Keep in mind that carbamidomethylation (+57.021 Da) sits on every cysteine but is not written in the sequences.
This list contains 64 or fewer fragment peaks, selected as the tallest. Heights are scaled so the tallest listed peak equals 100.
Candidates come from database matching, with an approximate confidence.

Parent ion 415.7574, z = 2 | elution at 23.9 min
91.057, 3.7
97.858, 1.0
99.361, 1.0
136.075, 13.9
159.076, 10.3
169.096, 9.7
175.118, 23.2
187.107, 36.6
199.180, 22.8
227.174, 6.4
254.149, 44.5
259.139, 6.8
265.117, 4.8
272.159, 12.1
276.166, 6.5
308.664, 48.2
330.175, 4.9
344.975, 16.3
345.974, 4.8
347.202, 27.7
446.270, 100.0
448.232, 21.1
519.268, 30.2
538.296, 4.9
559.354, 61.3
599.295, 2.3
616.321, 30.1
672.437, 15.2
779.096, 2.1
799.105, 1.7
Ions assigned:
mz,ion
446.27,y4+
559.35,y5+
254.15,b3-H2O+
347.20,y3+
175.12,y1+
199.18,internal-LI-CO
672.44,y6+
272.16,b3+
159.08,b2+
259.14,y2-NH3+
276.17,y2+
227.17,internal-LI
330.18,y3-NH3+
Potential peptides: {"ASLIVATR": "99%"}
Modifications: none; Elemental formula: C36H67N11O11; Precursor mass error: -2.3 ppm; Backbone bonds with an ion: 6 of 7; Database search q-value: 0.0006; Protein match: Hydrolase (MSMEG_2669, A0QVR8); Location: 133-140; Protein's organism: Mycolicibacterium smegmatis; Order taken from the database: A1-S2

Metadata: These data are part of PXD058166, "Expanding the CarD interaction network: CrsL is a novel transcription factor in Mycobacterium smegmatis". Biological source: Mycolicibacterium smegmatis. Recorded for this sample: material: cells; genotype: ApeB-FLAG; treatment: anhydrotetracycline induction; dose: 10 ng/mL anhydrotetracycline; time: stationary phase (24 h); medium: Middlebrook 7H9 with 0.2% glycerol and 0.05% Tween 80; extract: anti-FLAG immunoprecipitation eluate. The protease used was trypsin. Spectra were recorded on Orbitrap Fusion Lumos using HCD fragmentation.